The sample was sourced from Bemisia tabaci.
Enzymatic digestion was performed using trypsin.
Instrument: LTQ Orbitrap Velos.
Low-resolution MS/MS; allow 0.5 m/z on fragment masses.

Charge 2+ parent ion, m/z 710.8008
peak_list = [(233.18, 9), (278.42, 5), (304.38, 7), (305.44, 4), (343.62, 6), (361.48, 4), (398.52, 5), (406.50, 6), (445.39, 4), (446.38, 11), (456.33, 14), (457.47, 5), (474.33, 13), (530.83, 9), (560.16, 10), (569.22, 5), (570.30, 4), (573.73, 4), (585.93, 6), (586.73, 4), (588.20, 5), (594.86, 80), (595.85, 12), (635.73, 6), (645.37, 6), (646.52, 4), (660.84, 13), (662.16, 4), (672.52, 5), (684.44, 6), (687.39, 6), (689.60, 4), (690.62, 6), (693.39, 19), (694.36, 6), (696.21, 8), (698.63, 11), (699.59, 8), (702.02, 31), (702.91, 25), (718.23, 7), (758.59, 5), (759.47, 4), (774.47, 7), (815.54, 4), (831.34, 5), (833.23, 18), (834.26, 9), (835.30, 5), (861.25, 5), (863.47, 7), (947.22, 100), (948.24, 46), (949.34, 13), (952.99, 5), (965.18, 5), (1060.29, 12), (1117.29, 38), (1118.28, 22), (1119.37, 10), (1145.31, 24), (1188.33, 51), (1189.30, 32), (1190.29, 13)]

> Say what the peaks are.
569.22 (y5) | 718.23 (y6) | 833.23 (y7) | 947.22 (y8) | 474.33 (y8++) | 1060.29 (y9) | 530.83 (y9++) | 1117.29 (y10) | 1188.33 (y11) | 594.86 (y11++) | 588.20 (b6) | 560.16 (a6) | 702.02 (parent-H2O++) | 834.26 (y7 isotope) | 948.24 (y8 isotope) | 1118.28 (y10 isotope) | 1189.30 (y11 isotope)

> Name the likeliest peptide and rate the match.
TMAGINDC[Methylthio]YTSAK
Confidence in the match: 0.99
Competing matches: none

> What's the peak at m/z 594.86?
m/z 594.86 corresponds to y11++, i.e. the last 11 residues (AGINDCYTSAK), charge 2+.

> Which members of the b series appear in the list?
b6.